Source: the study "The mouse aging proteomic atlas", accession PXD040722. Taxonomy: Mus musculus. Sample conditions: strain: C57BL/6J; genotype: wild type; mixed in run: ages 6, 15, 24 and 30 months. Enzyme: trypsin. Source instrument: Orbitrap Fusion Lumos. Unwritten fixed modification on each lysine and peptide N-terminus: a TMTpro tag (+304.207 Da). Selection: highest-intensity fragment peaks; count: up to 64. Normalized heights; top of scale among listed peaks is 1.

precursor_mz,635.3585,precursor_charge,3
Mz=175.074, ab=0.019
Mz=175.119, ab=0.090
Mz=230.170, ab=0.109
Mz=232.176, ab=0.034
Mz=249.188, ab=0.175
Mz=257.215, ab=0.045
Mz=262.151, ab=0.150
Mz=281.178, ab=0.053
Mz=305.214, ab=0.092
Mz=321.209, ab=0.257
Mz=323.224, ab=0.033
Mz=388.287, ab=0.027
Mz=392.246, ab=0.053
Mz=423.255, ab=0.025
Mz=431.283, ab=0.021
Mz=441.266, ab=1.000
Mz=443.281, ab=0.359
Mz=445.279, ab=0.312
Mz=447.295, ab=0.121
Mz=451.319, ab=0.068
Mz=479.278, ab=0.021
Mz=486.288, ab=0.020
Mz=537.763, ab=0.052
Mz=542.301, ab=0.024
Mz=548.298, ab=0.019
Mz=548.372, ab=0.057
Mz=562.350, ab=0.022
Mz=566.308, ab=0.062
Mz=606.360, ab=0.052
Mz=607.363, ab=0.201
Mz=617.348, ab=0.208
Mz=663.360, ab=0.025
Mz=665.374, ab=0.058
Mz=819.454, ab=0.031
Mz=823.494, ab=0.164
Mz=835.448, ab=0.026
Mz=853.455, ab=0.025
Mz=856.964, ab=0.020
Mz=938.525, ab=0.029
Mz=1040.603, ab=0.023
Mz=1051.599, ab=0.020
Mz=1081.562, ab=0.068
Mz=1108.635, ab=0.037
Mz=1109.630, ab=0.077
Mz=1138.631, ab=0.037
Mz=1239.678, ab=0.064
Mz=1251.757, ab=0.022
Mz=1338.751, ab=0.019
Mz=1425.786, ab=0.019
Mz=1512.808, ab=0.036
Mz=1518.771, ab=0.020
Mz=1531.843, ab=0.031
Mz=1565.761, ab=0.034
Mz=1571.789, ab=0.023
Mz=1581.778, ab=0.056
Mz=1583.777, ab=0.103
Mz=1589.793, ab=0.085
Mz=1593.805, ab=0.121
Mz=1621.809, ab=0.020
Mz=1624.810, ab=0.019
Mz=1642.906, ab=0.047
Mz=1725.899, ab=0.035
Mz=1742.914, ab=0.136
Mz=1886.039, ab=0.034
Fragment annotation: 823.494 (y4+), 262.151 (y2+), 305.214 (intact tag), 175.119 (y1+), 1081.562 (b8+), 1239.678 (y8+), 566.308 (b3+), 665.374 (b4+), 392.246 (b1+), 1642.906 (b10+), 1138.631 (y7+), 1512.808 (y11+), 938.525 (y5+), 835.448 (b6-H2O+), 853.455 (b6+), 479.278 (b2+), 1051.599 (y6+), 856.964 (b11-NH3++), 1425.786 (y10+), 1338.751 (y9+), 548.298 (b3-H2O+)
First choice: SSSVTSIDKESR - almost certain
Modifications: only the fixed ones
Calculated mass: 1903.0508 Da
Share of listed intensity explained: 21%
Cleavages seen: 10 of 11
Protein: Syntaxin-binding protein 5 (Stxbp5, Q8K400)
Location: 781-792
Observed mass: 1903.054 Da